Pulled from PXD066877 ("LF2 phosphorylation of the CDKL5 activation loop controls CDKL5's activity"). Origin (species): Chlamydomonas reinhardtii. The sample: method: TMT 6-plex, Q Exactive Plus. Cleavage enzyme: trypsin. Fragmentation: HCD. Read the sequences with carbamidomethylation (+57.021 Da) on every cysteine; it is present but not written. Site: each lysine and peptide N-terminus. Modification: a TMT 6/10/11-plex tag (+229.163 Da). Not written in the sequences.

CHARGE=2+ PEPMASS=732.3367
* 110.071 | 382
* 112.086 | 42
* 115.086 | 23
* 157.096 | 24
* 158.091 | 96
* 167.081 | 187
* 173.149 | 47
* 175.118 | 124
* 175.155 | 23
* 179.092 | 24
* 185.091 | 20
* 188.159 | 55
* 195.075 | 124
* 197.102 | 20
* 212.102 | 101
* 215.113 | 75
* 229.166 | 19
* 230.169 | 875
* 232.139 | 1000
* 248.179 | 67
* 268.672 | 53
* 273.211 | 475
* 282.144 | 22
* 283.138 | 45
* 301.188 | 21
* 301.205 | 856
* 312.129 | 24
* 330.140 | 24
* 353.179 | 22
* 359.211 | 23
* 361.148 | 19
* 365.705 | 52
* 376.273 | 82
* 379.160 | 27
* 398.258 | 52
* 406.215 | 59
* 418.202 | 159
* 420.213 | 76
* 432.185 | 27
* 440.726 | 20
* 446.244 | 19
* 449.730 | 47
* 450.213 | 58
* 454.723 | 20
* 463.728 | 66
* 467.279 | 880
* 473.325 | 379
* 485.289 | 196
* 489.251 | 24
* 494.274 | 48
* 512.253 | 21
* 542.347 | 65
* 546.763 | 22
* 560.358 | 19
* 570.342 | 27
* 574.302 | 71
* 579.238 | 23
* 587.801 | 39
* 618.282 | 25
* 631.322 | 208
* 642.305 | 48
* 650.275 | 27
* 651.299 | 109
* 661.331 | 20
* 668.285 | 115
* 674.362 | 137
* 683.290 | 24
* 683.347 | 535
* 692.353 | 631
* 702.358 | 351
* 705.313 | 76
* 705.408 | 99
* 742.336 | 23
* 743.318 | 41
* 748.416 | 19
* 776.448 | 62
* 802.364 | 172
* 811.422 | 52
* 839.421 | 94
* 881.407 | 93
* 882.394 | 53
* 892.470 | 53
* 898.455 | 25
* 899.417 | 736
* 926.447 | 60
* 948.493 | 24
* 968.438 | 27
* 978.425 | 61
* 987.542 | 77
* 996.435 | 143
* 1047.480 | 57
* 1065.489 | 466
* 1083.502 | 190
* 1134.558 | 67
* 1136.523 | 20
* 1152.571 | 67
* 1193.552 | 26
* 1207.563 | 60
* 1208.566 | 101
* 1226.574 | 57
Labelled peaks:
* 232.139 = y2
* 467.279 = b3-H3PO4
* 230.169 = intact tag
* 301.205 = b1
* 899.417 = y9
* 683.347 = prec-H3PO4++
* 273.211 = a1
* 1065.489 = y11-H3PO4
* 167.081 = internal-PS-H2O
* 802.364 = y8
* 418.202 = y4
* 175.118 = y1
* 158.091 = y1-NH3
* 881.407 = y9-H2O
* 705.313 = y7
* 215.113 = y2-NH3
* 1134.558 = b10-H3PO4
* 450.213 = y9++
* 882.394 = y9-NH3
* 398.258 = b2
* 112.086 = imm R-NH3
* 968.438 = y10-H3PO4
* 618.282 = y6
* 948.493 = b8-H3PO4
* 157.096 = internal-PS-CO
* 330.140 = y3-NH3
* 282.144 = internal-PPS
* 353.179 = internal-PPSA
* 185.091 = internal-PS
* 748.416 = b6-H3PO4
Candidate sequences:
* APS[Phospho]PPSAEADGR - very likely
Elemental formula: C55[13C]4H96N16[15N]O24P
Calculated monoisotopic mass: 1462.6656 Da
Precursor mass error: -4.6 ppm
Explained intensity: 57%
Backbone bonds with an ion: 9 of 11
Protein: Uncharacterized protein (CHLRE_06g302250v5, A0A2K3DR52)
Residues: 454-465
Residues the ladder does not order: A7-E8, A9-D10